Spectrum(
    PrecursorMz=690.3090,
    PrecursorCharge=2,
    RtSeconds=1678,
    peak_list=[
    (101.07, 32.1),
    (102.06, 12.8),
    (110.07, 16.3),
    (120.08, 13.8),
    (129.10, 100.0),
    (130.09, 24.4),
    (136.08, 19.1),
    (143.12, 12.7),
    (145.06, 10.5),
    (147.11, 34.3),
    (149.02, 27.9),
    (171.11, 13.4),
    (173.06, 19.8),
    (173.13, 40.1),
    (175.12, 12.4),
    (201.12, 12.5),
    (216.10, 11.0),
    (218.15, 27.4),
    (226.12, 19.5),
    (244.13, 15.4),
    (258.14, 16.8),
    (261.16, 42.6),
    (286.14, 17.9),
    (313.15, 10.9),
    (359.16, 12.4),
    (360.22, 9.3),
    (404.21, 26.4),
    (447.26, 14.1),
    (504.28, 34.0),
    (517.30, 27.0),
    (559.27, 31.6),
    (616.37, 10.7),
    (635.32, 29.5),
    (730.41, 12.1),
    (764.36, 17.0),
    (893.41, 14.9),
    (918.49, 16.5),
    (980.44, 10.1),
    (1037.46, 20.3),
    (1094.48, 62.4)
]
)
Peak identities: y1 +K 147.11 | y2 +N 261.16 | y3 +V 360.22 | y4 +S 447.26 | y5 +G 504.28 | y6 +M 635.32 | y7 +E 764.36 | y8 +E 893.41 | y9 +S 980.44 | y10 +G 1037.46 | y11 +G 1094.48 | b2 +DG 173.06 | b3 +L 286.14 | y1-H2O 129.10 | y1-NH3 130.09 | y2-NH3 244.13 | a2 145.06 | a3 258.14 | internal-GL-CO 143.12 | internal-GL 171.11 | imm(E) 102.06
Putative peptide: DGLGGSEEMGSVNK (99%)
Mods: none; Theoretical neutral mass: 1378.6035 Da; Explained intensity: 58%; Protein match: Isoform 5 of Immunoglobulin-like and fibronectin type III domain-containing protein 1 (IGFN1, Q86VF2-5); Taxon: Homo sapiens; Neutral mass: 1378.603 Da; Residues the ladder does not order: D1-G2

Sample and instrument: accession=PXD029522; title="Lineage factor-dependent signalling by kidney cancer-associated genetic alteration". Species: Homo sapiens. Experimental condition: material: cells; health: clear cell renal cell carcinoma; treatment: anti-PAX8 pull-down. Enzymatic digestion was performed using trypsin. The peptide ions were fragmented by HCD; the mass spectrometer was Q Exactive.